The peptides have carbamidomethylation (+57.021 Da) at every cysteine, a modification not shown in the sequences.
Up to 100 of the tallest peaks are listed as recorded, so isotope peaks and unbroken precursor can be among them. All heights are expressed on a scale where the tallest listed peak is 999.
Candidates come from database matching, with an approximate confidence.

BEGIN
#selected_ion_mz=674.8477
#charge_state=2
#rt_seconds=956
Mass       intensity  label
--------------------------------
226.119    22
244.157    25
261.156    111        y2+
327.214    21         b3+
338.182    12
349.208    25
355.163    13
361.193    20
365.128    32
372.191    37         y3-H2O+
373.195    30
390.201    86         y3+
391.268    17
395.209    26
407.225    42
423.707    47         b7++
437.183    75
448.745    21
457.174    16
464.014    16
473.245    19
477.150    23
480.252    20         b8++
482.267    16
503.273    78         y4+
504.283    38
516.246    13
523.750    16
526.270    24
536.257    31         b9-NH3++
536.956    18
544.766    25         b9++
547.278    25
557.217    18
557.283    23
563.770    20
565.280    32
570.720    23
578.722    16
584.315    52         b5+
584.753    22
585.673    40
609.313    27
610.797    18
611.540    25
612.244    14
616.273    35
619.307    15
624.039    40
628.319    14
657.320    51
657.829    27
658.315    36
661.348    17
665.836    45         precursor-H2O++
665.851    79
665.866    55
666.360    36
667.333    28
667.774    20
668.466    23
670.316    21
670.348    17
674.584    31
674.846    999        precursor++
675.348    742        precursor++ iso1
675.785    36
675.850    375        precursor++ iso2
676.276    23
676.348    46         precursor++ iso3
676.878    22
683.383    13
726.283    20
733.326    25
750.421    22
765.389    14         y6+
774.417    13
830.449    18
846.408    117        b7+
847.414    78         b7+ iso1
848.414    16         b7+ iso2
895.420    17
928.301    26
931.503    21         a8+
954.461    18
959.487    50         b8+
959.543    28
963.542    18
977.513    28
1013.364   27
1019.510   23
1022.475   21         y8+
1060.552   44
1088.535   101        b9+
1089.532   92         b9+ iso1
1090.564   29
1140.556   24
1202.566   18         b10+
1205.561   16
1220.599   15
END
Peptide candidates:
#1 LGRQEFDLENK [firm, 99%]
Elemental formula: C58H93N17O20; Error: +1.9 ppm; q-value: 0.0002; Precursor neutral mass: 1347.681 Da; Stretches of unproven order: L1-R3, Q4-E5, F6-D7

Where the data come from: Species: Ovis aries. Proteolysis was carried out with trypsin. These spectra were measured on timsTOF Pro.